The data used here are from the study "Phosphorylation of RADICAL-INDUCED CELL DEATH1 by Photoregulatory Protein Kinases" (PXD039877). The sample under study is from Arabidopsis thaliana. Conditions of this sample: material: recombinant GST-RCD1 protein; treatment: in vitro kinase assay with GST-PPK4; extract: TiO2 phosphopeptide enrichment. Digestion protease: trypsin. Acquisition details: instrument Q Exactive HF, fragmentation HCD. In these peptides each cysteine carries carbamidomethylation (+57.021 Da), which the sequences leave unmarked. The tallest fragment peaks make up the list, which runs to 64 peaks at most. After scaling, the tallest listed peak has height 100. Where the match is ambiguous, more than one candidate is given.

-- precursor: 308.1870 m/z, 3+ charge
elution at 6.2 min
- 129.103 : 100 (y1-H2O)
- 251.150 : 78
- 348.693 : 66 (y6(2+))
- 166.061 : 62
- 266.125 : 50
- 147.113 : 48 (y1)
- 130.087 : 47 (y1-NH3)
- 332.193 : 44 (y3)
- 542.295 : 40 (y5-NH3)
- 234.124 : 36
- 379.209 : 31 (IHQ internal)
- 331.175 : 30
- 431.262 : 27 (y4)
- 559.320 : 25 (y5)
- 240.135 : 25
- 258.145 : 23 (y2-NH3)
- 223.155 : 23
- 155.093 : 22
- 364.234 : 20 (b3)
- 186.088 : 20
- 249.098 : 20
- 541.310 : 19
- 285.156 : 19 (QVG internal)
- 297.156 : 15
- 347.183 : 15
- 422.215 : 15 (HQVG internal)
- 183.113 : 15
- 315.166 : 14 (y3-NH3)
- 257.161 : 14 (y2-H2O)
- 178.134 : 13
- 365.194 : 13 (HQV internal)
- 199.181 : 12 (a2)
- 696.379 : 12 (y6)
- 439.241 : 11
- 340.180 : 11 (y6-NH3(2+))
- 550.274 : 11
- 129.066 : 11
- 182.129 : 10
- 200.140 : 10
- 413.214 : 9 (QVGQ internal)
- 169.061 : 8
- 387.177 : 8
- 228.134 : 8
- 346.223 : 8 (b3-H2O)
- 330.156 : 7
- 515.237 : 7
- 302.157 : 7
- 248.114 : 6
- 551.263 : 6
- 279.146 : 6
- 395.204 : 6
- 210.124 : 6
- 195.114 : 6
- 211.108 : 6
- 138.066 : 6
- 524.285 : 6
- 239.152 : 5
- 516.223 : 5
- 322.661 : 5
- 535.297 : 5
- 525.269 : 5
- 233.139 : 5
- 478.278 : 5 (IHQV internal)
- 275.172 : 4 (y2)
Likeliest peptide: LIHQVGQK
Posterior probability: 99%
Modified residues: none | Molecular formula: C41H71N13O11 | Theoretical neutral mass: 921.5396 Da | Bond coverage: 6 of 7 | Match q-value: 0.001 | Measured neutral mass: 921.539 Da | Order not fixed by the main ion series: none